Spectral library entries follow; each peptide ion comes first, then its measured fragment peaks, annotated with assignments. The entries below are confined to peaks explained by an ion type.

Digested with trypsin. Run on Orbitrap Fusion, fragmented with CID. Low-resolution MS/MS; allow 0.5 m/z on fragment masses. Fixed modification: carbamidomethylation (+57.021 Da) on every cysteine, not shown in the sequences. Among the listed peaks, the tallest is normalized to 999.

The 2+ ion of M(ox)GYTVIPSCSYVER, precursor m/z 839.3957
368.23 69 b3
469.13 41 b4
550.24 131 b5-H2O
568.28 59 b5
653.39 95 y5
663.33 152 b6-H2O
681.35 373 b6
682.37 92 b6 13C
737.44 35 y12²⁺
778.37 40 b7
997.44 999 y8
998.53 441 y8 13C
1110.53 300 y9
1111.55 96 y9 13C
1310.58 59 y11
1311.49 42 y11 13C
Estimated confidence: 0.99

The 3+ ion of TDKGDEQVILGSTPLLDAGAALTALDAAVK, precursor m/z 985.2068
503.31 186 y5
616.44 334 y6
617.42 166 y6 13C
687.44 608 y7
688.49 314 y7 13C
788.47 999 y8
805.79 623 y17²⁺
856.43 168 b8-NH3 or y18²⁺
873.52 291 b8
874.44 193 b8 13C
901.57 697 y9
972.66 639 y10
1043.62 206 y11
1084.01 381 b22²⁺
1099.58 297 b10
1100.60 871 y12
1101.64 694 y12 13C
1134.41 177 b23²⁺
1171.64 327 y13
1172.63 178 y13 13C
1286.70 196 y14
1344.75 224 b13
1345.65 167 b13 13C
1404.65 166 b29²⁺
Estimated confidence: 0.99